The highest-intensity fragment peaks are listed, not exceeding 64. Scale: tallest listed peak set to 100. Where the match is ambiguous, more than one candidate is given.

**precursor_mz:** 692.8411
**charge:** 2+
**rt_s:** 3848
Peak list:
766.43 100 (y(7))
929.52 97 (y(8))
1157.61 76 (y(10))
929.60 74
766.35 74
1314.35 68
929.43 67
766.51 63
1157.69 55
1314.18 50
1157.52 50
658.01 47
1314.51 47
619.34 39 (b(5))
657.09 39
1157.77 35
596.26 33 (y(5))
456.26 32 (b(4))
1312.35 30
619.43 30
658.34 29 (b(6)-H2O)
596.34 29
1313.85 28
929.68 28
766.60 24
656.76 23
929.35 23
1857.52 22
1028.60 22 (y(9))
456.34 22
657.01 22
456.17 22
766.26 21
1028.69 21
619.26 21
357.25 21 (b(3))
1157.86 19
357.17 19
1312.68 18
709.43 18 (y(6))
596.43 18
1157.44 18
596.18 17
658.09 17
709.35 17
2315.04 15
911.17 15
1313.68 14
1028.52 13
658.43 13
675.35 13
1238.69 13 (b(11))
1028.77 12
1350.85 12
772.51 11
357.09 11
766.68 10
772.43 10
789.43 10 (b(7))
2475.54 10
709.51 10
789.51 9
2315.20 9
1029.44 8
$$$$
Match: [Carbamidomethyl]-GIEVYGINDGYK
Probability: 0.55

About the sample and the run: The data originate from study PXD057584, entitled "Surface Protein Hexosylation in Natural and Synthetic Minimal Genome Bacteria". Species listed for the study: Mycoplasmoides genitalium G37 and Mycoplasma mycoides subsp. capri str. GM12. Recorded for this sample: strain: JCVI-Syn3A; material: membrane-enriched cell fraction; genotype: synthetic minimal genome; medium: SP4 medium with 3 mg/mL maltose; time: stationary phase; extract: trypsin/Lys-C digest, C18 cleanup. Proteins were digested with trypsin. The instrument in this experiment was LTQ Orbitrap Velos Pro. The fragment scans are low resolution (about ±0.5 m/z).